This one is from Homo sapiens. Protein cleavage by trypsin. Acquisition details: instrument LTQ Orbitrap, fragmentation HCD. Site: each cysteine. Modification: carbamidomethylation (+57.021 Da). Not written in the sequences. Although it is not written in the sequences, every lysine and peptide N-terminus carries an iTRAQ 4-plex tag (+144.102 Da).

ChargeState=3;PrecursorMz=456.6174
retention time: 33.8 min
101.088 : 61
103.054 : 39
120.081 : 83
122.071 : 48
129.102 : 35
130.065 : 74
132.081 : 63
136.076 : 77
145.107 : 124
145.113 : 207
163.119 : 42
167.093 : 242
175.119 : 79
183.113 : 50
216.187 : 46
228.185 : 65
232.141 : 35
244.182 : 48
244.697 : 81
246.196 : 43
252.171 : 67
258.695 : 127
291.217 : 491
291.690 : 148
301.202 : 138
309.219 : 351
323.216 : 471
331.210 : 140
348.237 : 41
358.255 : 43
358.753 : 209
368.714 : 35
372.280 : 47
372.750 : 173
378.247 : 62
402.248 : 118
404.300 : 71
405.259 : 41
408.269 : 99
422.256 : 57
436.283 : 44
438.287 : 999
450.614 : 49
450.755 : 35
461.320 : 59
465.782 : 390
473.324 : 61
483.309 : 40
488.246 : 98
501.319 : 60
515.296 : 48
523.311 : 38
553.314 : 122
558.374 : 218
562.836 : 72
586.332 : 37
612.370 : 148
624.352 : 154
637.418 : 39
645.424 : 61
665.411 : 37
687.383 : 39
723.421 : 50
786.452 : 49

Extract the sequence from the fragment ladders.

The precursor, m/z 456.6174 with charge state 3+, has neutral mass 1366.830 Da.

y series read C-terminus first; origin at water plus a proton (19.018):
y1 291.217: +272.199 = K(+144.10)
y2 438.287: +147.070 = F
y3 553.314: +115.027 = D
y4 624.352: +71.038 = A
y5 723.421: +99.069 = V
Whole peptide (MH+) minus the last y ion: 644.42 = a gap that this step does not resolve

b series | from N-terminus | start H+ (1.007):
b1 244.182: +243.175 = V with the terminal +144.10
b3 645.424: +401.242 = a gap that could be E + K(+144.10)

So far the sequence reads V{401.242}VADFK, with masses in place of the unread parts.

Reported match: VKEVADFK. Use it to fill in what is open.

401.242 = K[iTRAQ4plex]E (calculated 401.240)
Total: 1366.819 Da calculated, 1366.830 Da from the precursor.

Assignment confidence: fairly high, 90%
Peak identities: F immonium = 120.081; a1 = 216.187; b1 = 244.182; b2²⁺ = 258.695; y1 = 291.217; b3²⁺ = 323.216; b4²⁺ = 372.750; int(KE) = 402.248; b5²⁺ = 408.269; y2 = 438.287; precursor-H2O³⁺ = 450.614; b6²⁺ = 465.782; int(KEV-H2O) = 483.309; int(KEV) = 501.319; y3 = 553.314; y7²⁺ = 562.836; y4 = 624.352; b3 = 645.424; y5 = 723.421